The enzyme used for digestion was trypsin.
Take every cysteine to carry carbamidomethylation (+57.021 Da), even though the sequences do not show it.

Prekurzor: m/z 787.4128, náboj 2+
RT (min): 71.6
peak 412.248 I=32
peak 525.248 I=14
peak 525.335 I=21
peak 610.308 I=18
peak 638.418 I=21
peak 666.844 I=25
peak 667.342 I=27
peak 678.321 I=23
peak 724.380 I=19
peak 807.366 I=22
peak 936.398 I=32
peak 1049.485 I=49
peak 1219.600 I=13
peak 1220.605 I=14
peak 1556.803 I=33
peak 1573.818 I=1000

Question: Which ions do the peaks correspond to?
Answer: y5 = 678.321, y6 = 807.366, y7 = 936.398, y8 = 1049.485, y8^2 = 525.248, y10 = 1219.600, y10^2 = 610.308, y11^2 = 666.844, b5 = 412.248, b6 = 525.335, b7 = 638.418, parent = 1573.818, y11^2 M+1 = 667.342, y10 M+1 = 1220.605

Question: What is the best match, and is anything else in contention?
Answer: AGLLGLLEEMRDEK
Confidence: secure, 99%
Alternative assignments: -

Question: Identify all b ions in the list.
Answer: b5, b6 and b7.

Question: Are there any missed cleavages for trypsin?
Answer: Missed sites: 1, after R11.